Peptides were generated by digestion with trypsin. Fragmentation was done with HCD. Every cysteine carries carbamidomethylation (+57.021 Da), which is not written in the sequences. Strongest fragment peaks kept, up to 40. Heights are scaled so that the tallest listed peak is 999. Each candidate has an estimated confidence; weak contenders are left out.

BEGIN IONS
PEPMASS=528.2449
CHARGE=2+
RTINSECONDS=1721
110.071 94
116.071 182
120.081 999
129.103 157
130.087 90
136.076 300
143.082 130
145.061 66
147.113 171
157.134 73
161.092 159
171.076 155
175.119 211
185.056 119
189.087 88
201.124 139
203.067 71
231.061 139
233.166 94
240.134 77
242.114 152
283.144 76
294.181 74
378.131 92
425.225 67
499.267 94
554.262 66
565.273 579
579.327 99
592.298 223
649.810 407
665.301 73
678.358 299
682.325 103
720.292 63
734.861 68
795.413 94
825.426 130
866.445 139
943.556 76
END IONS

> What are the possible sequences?
#1 DDFIFNER (confidence 99%)

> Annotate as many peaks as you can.
imm(F): 120.081
y1: 175.119
a2: 203.067
b2: 231.061
b3: 378.131
y4: 565.273
y5: 678.358
y6: 825.426

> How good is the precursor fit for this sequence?
Expected m/z 528.2433; deviation +3.1 ppm.

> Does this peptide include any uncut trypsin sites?
None were missed.

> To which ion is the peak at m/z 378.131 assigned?
The m/z 378.131 peak is b3, meaning the first 3 residues (DDF), charge 1+.